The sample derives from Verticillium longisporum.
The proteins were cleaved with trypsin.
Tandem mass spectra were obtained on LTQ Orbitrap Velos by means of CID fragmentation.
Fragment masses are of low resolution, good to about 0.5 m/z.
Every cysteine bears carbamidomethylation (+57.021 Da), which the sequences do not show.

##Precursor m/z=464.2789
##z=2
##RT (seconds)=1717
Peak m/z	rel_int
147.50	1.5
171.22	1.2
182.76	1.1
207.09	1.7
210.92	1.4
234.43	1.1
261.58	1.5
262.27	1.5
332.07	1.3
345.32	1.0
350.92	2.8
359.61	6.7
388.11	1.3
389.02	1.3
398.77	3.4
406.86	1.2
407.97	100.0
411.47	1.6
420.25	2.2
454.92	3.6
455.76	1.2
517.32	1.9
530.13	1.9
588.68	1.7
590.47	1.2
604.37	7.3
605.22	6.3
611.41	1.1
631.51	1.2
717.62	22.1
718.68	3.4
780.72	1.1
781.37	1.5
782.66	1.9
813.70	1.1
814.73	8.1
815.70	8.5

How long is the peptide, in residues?
9 residues in total.

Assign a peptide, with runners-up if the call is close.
{"IPISAEGLK": 0.99}

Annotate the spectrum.
604.37  y6
717.62  y7
359.61  y7^2
814.73  y8
407.97  y8^2
398.77  y8-H2O^2
718.68  y7+i

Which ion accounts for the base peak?
m/z: 407.97 | Ion: y8^2 | Description: the last 8 residues (PISAEGLK), charge 2+